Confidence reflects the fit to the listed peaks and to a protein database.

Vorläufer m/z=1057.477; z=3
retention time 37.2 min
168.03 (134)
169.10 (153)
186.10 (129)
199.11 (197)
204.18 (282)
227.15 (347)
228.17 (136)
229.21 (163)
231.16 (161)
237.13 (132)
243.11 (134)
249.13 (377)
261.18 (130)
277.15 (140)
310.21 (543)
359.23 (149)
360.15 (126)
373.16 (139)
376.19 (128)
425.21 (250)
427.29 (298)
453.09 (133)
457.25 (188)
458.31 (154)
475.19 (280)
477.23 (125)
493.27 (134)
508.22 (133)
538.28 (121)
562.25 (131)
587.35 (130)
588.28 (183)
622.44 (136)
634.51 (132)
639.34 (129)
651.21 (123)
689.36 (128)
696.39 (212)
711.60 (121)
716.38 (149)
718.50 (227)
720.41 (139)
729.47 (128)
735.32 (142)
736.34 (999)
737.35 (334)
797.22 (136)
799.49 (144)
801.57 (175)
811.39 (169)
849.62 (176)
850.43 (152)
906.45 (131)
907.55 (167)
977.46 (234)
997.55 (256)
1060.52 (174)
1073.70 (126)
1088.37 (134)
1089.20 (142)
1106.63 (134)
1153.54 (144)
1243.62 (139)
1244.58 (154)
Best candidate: EFTDLMIEM[Oxidation]EDQTNDVHEAGIPTLDYK
P(correct): 60%
Competing matches: EFTDLM[Oxidation]IEMEDQTNDVHEAGIPTLDYK, 40%
Precursor neutral mass: 3169.409 Da
Assigned peaks, assuming the first:
a_2: 249.13
b_2: 277.15
y_2: 310.21
y_3: 425.21
b_4-H2O: 475.19
b_4: 493.27
y_4: 538.28
b_5-H2O: 588.28
y_5: 639.34
y_13²⁺: 729.47
y_6: 736.34
y_7: 849.62
y_8: 906.45
y_9: 977.46
y_10: 1106.63
y_11: 1243.62

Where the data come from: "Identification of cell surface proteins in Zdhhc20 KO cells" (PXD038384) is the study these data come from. The material is from Mus musculus. Recorded for this sample: material: pancreatic cancer cells; genotype: wild type (parental); extract: cell surface biotinylation enrichment. Enzymatic digestion was performed using trypsin. Tandem mass spectra were obtained on Orbitrap Fusion Lumos by means of HCD fragmentation. Low-resolution MS/MS; allow 0.5 m/z on fragment masses.